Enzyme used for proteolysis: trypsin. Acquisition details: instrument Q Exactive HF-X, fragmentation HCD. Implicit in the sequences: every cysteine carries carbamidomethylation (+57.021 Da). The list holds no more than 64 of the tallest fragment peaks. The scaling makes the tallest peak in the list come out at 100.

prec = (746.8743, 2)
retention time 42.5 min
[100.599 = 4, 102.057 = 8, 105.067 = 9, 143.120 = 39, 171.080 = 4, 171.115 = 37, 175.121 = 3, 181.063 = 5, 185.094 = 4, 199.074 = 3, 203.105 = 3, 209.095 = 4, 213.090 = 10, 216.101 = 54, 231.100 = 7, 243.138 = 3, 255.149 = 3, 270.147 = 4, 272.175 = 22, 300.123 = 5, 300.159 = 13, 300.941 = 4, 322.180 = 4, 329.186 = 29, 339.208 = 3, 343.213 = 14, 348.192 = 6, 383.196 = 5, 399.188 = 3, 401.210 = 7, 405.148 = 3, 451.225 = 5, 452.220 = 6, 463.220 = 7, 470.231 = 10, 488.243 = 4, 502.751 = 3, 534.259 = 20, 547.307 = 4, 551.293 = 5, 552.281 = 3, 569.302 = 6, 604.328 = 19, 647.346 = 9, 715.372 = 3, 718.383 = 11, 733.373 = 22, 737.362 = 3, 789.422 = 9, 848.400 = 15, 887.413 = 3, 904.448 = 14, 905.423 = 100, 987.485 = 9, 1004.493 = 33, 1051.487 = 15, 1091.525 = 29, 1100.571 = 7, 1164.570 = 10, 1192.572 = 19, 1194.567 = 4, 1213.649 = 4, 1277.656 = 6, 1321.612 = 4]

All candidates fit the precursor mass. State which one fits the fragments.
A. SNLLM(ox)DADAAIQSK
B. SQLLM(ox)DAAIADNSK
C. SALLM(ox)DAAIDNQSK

B, sequence SQLLM(ox)DAAIADNSK. Tally of matched b and y ions: 0 for A, 12 for B and 0 for C.

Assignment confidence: fairly confident
Identified fragments:
199.074,b2-NH3
216.101,b2
329.186,b3
348.192,y3
405.148,int M(ox)DAA
463.220,y4
534.259,y5
647.346,y6
718.383,y7
789.422,y8
904.448,y9
987.485,y10-CH4SO
1051.487,y10
1100.571,y11-CH4SO
1164.570,y11
1277.656,y12
Likely co-fragmented peptide: GLETSVGDEGGFAPR [z=2] - b2 171.115, y1 175.121, y2 272.175, b3 300.159, y3 343.213, b4 401.210, b5 488.243, y5 547.307, y6 604.328, y7 733.373, y8 848.400, y9 905.423, y10 1004.493, y11 1091.525, y12 1192.572, y13 1321.612